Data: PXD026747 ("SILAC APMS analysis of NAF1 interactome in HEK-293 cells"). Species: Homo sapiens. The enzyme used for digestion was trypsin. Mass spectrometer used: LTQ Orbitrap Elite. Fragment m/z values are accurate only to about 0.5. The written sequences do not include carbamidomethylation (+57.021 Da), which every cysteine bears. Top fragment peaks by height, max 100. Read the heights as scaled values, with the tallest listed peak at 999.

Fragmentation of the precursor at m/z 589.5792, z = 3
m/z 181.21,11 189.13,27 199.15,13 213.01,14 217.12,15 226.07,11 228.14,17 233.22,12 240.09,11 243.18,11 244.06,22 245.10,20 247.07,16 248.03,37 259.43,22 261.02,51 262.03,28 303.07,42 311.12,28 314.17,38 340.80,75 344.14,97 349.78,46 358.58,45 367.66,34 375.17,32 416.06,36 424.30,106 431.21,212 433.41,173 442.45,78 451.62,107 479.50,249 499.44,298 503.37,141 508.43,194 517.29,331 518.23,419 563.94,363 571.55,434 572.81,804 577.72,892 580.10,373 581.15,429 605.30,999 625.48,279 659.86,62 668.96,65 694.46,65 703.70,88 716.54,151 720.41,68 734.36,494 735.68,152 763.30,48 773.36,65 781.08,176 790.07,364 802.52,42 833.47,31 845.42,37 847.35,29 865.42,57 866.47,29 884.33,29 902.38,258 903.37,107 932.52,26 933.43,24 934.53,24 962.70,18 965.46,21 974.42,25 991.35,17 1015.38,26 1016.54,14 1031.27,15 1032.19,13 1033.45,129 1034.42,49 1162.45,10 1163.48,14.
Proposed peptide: STSSHGTDEMESSSYR[Label:13C(6)] (confidence 0.99)
Error: +0.1 ppm | Explained intensity: 54% | Bond coverage: 8 of 15 | From protein: PHD finger protein 6 (PHF6, Q8IWS0) | Position in protein: 181-196 | Species: Homo sapiens | Measured neutral mass: 1765.716 Da | Order not shown by the fragments: S1-T2, S3-D8, Y15-R16
Peak identities: 189.13 b2, 344.14 y2, 367.66 y6(2+), 431.21 y3, 433.41 y7(2+), 451.62 b9(2+), 508.43 b10-18(2+), 517.29 b10(2+), 518.23 y4, 572.81 b11-18(2+), 605.30 y5, 625.48 b12(2+) or y11-18(2+), 659.86 b13-18(2+), 668.96 b13(2+), 734.36 y6, 773.36 b8, 781.08 y14-18(2+), 790.07 y14(2+), 847.35 y7-18, 865.42 y7, 866.47 y7 isotope, 884.33 b9-18, 902.38 b9, 903.37 b9 isotope, 1015.38 b10-18, 1016.54 b10-18 isotope, 1033.45 b10, 1034.42 b10 isotope, 1162.45 b11